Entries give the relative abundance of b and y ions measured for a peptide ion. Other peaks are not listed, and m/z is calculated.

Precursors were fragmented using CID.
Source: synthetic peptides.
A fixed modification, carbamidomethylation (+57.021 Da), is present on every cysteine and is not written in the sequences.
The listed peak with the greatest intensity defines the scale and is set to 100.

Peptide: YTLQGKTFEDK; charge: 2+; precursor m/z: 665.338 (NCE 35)
<pre>
    (262.140 29.0) "y2"
    (265.118 14.0) "b2"
    (378.202 2.0) "b3"
    (384.200 1.0) "y6^2"
    (391.182 4.0) "y3"
    (476.740 8.0) "y8^2"
    (506.261 8.0) "b4"
    (533.282 89.0) "y9^2"
    (534.772 2.0) "b9^2"
    (538.251 12.0) "y4"
    (563.282 5.0) "b5"
    (583.806 44.0) "y10^2"
    (592.285 3.0) "b10^2"
    (639.298 36.0) "y5"
    (691.377 8.0) "b6"
    (767.393 13.0) "y6"
    (792.425 6.0) "b7"
    (824.415 100.0) "y7"
    (939.493 6.0) "b8"
    (952.473 33.0) "y8"
    (1065.557 36.0) "y9"
    (1068.536 37.0) "b9"
    (1166.605 5.0) "y10"
    (1183.563 25.0) "b10"
</pre>

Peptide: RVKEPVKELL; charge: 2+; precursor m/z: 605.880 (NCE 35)
<pre>
    (245.186 2.0) "y2"
    (256.177 2.0) "b2"
    (374.229 2.0) "y3"
    (384.272 5.0) "b3"
    (419.269 17.0) "b7^2"
    (483.790 17.0) "b8^2"
    (502.324 9.0) "y4"
    (513.314 7.0) "b4"
    (527.829 2.0) "y9^2"
    (540.332 100.0) "b9^2"
    (698.445 6.0) "y6"
    (709.436 11.0) "b6"
    (837.531 15.0) "b7"
    (966.573 4.0) "b8"
</pre>

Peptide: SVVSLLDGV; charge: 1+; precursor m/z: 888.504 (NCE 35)
<pre>
    (286.176 3.0) "b3"
    (290.135 1.0) "y3"
    (373.208 3.0) "b4"
    (403.219 5.0) "y4"
    (486.292 31.0) "b5"
    (516.303 12.0) "y5"
    (599.376 64.0) "b6"
    (603.335 45.0) "y6"
    (702.403 32.0) "y7"
    (714.403 100.0) "b7"
    (771.425 42.0) "b8"
</pre>

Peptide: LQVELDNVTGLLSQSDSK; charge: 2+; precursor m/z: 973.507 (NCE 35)
<pre>
    (341.218 3.0) "b3"
    (349.172 2.0) "y3"
    (436.204 13.0) "y4"
    (470.261 5.0) "b4"
    (564.262 9.0) "y5"
    (567.804 1.0) "y11^2"
    (583.345 4.0) "b5"
    (651.294 75.0) "y6"
    (682.339 1.0) "y13^2"
    (698.372 8.0) "b6"
    (738.881 1.0) "y14^2"
    (764.378 52.0) "y7"
    (812.415 5.0) "b7"
    (852.936 14.0) "y16^2"
    (877.463 16.0) "y8"
    (911.483 30.0) "b8"
    (916.965 4.0) "y17^2"
    (934.484 57.0) "y9"
    (1012.531 13.0) "b9"
    (1035.532 100.0) "y10"
    (1069.552 6.0) "b10"
    (1134.600 16.0) "y11"
    (1182.636 24.0) "b11"
    (1248.643 27.0) "y12"
    (1295.721 34.0) "b12"
    (1363.670 32.0) "y13"
    (1382.753 5.0) "b13"
    (1476.754 18.0) "y14"
    (1510.811 9.0) "b14"
    (1597.843 3.0) "b15"
    (1605.797 15.0) "y15"
    (1704.865 12.0) "y16"
    (1712.870 6.0) "b16"
    (1799.902 2.0) "b17"
</pre>

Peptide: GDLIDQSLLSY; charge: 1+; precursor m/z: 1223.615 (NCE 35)
<pre>
    (399.224 2.0) "b4"
    (495.281 1.0) "y4"
    (514.251 1.0) "b5"
    (582.313 2.0) "y5"
    (642.309 5.0) "b6"
    (710.372 7.0) "y6"
    (729.341 10.0) "b7"
    (825.399 13.0) "y7"
    (842.425 40.0) "b8"
    (938.483 16.0) "y8"
    (955.509 85.0) "b9"
    (1042.542 100.0) "b10"
    (1051.567 2.0) "y9"
</pre>

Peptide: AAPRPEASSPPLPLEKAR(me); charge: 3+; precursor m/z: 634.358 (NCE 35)
<pre>
    (189.135 2.0) "y1"
    (260.172 2.0) "y2"
    (315.700 1.0) "y5^2"
    (364.227 22.0) "y6^2"
    (388.267 4.0) "y3"
    (390.704 2.0) "b8^2"
    (396.235 2.0) "b4"
    (420.769 2.0) "y7^2"
    (434.220 3.0) "b9^2"
    (469.295 6.0) "y8^2"
    (482.746 6.0) "b10^2"
    (493.288 2.0) "b5"
    (517.309 5.0) "y4"
    (517.821 100.0) "y9^2"
    (531.272 25.0) "b11^2"
    (561.338 10.0) "y10^2"
    (587.814 13.0) "b12^2"
    (604.854 7.0) "y11^2"
    (622.331 25.0) "b6"
    (640.372 1.0) "y12^2"
    (693.368 4.0) "b7"
    (704.893 4.0) "y13^2"
    (727.446 45.0) "y6"
    (753.420 2.0) "y14^2"
    (757.404 1.0) "b15^2"
    (780.400 5.0) "b8"
    (821.452 5.0) "b16^2"
    (831.470 3.0) "y15^2"
    (840.530 6.0) "y7"
    (856.970 5.0) "b17^2"
    (867.432 40.0) "b9"
    (879.997 6.0) "y16^2"
    (937.583 15.0) "y8"
    (1034.636 4.0) "y9"
    (1121.668 2.0) "y10"
    (1174.621 9.0) "b12"
</pre>

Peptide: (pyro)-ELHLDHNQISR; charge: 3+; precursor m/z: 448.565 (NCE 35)
<pre>
    (175.119 8.0) "y1"
    (225.123 5.0) "b2"
    (238.137 4.0) "b4^2"
    (252.150 4.0) "y4^2"
    (262.151 36.0) "y2"
    (309.172 17.0) "y5^2"
    (362.182 100.0) "b3"
    (364.180 39.0) "b6^2"
    (375.235 74.0) "y3"
    (377.701 50.0) "y6^2"
    (421.201 79.0) "b7^2"
    (435.215 61.0) "y7^2"
    (475.266 22.0) "b4"
    (485.230 73.0) "b8^2"
    (491.757 75.0) "y8^2"
    (503.294 52.0) "y4"
    (541.773 6.0) "b9^2"
    (560.286 11.0) "y9^2"
    (585.289 3.0) "b10^2"
    (590.293 21.0) "b5"
    (616.828 1.0) "y10^2"
    (617.337 48.0) "y5"
    (727.352 24.0) "b6"
    (754.395 2.0) "y6"
    (841.395 5.0) "b7"
    (869.422 1.0) "y7"
    (969.454 1.0) "b8"
</pre>